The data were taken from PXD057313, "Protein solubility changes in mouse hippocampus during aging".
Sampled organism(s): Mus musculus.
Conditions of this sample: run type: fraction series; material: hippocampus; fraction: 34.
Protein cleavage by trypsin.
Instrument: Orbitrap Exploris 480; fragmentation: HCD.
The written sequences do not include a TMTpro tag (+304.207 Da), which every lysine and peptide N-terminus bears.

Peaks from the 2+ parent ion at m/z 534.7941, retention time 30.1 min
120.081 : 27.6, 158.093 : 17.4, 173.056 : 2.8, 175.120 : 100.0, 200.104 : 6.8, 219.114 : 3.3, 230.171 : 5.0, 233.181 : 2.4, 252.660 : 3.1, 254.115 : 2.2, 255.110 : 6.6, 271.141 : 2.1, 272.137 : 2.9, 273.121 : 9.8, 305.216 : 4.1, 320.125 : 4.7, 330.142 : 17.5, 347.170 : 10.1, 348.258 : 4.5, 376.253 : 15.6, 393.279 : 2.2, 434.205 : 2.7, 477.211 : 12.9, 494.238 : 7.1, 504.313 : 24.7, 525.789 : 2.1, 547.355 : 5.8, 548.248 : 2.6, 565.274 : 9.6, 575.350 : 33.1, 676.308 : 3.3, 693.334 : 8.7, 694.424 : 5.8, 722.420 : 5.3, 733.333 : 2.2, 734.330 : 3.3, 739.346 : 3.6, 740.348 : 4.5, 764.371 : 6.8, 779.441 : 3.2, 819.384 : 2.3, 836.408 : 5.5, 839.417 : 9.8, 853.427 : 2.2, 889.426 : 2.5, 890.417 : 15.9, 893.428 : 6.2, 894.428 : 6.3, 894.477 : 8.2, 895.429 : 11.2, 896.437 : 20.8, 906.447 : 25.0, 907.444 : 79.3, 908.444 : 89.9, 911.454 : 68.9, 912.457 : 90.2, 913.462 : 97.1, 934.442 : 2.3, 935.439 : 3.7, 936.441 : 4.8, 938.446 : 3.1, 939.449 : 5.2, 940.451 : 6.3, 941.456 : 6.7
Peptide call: AQAFGDR
Conf.: very high, 99%
Close rivals: none close
Molecular formula: C40[13C]7H74N12[15N]2O14
Monoisotopic mass: 1067.5684 Da
Matched intensity: 36%
Backbone bonds with an ion: 6 of 6
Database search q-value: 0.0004
Species: Mus musculus
Observed mass: 1067.574 Da
Stretches of unproven order: none
Peaks accounted for:
175.12	y1 +R
347.17	y3 +GD
494.24	y4 +F
565.27	y5 +A
693.33	y6 +Q
376.25	b1 +A
504.31	b2 +Q
575.35	b3 +A
722.42	b4 +F
779.44	b5 +G
894.48	b6 +D
158.09	y1-NH3
272.14	y2-H2O
273.12	y2-NH3
330.14	y3-NH3
477.21	y4-NH3
548.25	y5-NH3
676.31	y6-NH3
348.26	a1
547.36	a3
694.42	a4
525.79	precursor-H2O 2+
320.13	internal-FGD
120.08	Imm-F
305.22	cleaved tag